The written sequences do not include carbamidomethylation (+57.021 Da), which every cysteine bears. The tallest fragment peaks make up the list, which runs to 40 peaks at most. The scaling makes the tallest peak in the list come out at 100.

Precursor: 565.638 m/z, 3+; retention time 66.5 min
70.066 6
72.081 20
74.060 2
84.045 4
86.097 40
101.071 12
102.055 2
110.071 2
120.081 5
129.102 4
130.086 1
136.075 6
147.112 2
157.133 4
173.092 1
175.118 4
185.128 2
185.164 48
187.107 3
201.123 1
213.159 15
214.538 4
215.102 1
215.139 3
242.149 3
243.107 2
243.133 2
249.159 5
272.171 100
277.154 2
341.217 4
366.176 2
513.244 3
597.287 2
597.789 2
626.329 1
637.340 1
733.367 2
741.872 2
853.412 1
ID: VIQNSQQIFHIDPR [90%]
Formula: C75H119N23O22 | Theoretical neutral mass: 1693.8900 Da | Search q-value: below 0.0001 | Protein match: DNA-directed RNA polymerase subunit (CNAG_02166, J9VSQ4) | Position in protein: 979-992 | Residues whose order the peaks leave open: V1-I2, N4-F9, H10-D12
What each peak is: Imm-P (70.066), Imm-V (72.081), Imm-Q-NH3 (84.045), Imm-L/I (86.097), Imm-Q (101.071), Imm-H (110.071), Imm-F (120.081), y1 (175.118), a2 (185.164), b2 (213.159), int. IQ (242.149), int. QN (243.107), y2 (272.171), b3 (341.217), int. HID (366.176), int. FHID (513.244), y5 (637.340), y12-NH3 2+ (733.367), y12 2+ (741.872)

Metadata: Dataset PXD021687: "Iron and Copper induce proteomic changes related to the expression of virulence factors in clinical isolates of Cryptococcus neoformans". Sample: Cryptococcus neoformans VNI. Sample details: strain: clinical isolate 2807 (VNI); material: cytoplasmic protein extract of yeast cells; medium: minimal medium. The protease used was trypsin. The spectra were recorded on Q Exactive HF.